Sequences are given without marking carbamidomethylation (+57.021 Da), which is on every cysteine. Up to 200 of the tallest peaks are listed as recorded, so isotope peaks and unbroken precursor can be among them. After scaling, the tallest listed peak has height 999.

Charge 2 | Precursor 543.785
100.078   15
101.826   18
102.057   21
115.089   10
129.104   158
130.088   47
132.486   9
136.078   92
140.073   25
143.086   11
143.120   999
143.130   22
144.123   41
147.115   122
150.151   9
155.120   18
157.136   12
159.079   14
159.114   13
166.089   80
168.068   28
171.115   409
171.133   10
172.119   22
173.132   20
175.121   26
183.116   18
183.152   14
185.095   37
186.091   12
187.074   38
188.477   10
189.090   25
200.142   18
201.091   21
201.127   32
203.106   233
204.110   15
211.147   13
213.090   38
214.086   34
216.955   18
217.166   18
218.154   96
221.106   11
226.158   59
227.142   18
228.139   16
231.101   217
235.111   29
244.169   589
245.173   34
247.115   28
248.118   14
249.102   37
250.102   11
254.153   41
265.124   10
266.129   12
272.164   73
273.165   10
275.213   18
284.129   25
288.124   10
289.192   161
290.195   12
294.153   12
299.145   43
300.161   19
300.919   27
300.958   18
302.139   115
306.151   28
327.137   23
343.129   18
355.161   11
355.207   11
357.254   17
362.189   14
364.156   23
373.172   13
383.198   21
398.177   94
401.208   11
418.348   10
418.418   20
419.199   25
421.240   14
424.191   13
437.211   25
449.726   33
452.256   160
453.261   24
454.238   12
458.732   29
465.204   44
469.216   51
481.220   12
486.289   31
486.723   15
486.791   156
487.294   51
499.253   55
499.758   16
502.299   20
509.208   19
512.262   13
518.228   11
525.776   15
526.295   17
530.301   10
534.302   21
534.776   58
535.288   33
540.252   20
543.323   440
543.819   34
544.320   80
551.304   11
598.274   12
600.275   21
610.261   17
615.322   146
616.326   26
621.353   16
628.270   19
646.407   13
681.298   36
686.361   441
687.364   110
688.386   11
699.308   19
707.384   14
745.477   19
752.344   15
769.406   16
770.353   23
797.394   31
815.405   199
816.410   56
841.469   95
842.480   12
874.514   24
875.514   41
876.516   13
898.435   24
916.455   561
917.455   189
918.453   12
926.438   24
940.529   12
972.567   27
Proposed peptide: AVTEAYYAAK 99%
Modified residues: none
Chemical formula: C50H75N11O16
Share of listed intensity explained: 69%
Bond coverage: 8 of 9
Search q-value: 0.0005
From protein: peptidylprolyl isomerase (BTBSAS_90081, A0A1D2KYS8)
Residues: 255-264
Residues whose order the peaks leave open: A1-V2
Peak annotations: 143.12 a(2)+, 244.17 a(3)+, 916.46 y(8)+, 686.36 y(6)+, 171.12 b(2)+, 203.11 internal TE-CO, 231.10 internal TE, 815.41 y(7)+, 917.46 y(8)+ isotope, 289.19 y(3)+, 452.26 y(4)+, 129.10 y(1)-H2O+, 615.32 y(5)+, 147.12 y(1)+, 302.14 internal TEA, 687.36 y(6)+ isotope, 218.15 y(2)+, 398.18 internal AYY, 136.08 imm(Y), 272.16 b(3)+, 534.78 precursor-H2O++, 816.41 y(7)+ isotope, 469.22 internal AYYA, 130.09 y(1)-NH3+, 465.20 internal TEAY, 299.15 internal YY-CO, 144.12 a(2)+ isotope, 254.15 b(3)-H2O+, 213.09 internal TE-H2O, 245.17 a(3)+ isotope, 449.73 y(8)-H2O++, 201.13 y(2)-NH3+, 797.39 y(7)-H2O+, 458.73 y(8)++, 235.11 internal AY, 306.15 internal YAA, 616.33 y(5)+ isotope, 284.13 internal TEA-H2O, 453.26 y(4)+ isotope, 364.16 internal EAY, 327.14 internal YY, 172.12 b(2)+ isotope, 201.09 internal EA, 383.20 b(4)-H2O+, 102.06 imm(E), 200.14 y(2)-H2O+, 204.11 internal TE-CO isotope, 454.24 b(5)-H2O+, 918.45 y(8)+ 2nd isotope, 290.20 y(3)+ isotope, 401.21 b(4)+, 273.17 b(3)+ isotope

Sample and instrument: Conditions of this sample: material: bacterial cells; medium: meat simulation medium; time: exponential growth phase. The digestion used trypsin. MS2 spectra: HCD, acquired on Q Exactive HF-X.